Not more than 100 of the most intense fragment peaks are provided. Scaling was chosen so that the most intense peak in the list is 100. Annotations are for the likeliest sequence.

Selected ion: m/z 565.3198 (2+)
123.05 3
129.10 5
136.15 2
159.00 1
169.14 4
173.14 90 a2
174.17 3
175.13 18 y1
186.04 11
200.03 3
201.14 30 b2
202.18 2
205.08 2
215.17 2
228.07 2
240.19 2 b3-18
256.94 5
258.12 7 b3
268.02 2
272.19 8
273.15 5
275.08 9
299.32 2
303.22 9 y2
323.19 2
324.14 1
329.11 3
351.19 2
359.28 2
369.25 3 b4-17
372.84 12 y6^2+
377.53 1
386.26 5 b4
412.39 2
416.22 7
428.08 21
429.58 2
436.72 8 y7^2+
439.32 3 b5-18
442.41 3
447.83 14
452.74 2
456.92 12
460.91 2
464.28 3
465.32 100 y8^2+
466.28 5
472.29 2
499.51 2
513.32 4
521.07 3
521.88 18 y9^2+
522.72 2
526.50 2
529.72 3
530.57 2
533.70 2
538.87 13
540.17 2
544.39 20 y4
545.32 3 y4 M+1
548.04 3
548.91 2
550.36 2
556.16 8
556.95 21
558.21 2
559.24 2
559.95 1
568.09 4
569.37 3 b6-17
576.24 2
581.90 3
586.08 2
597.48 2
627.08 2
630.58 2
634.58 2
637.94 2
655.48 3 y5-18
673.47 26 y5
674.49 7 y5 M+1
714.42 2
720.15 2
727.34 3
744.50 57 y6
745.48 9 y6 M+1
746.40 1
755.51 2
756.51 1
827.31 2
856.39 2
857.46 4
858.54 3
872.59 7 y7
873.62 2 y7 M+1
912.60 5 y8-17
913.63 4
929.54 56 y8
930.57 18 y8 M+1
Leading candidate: SLGQAEQLKR
Probability: 0.99
Other possibilities: nothing close
Modifications: none | Molecular formula: C47H84N16O16 | Calculated monoisotopic mass: 1128.6251 Da | Intensity explained: 65% | Bonds covered: 8 of 9 | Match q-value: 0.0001 | Residues whose order the peaks leave open: Q7-L8

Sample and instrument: The sample under study is from Methylorubrum extorquens PA1. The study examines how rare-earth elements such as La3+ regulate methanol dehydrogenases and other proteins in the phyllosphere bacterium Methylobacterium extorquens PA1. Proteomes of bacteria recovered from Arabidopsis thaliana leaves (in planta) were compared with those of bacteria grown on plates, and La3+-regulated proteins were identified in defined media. Recorded for this sample: strain: PA1; material: bacterial cells; setting: in planta (Arabidopsis thaliana phyllosphere). Cleaved with trypsin. Mass spectrometer Orbitrap Fusion, fragmentation HCD. The fragment scans are low resolution (about ±0.5 m/z).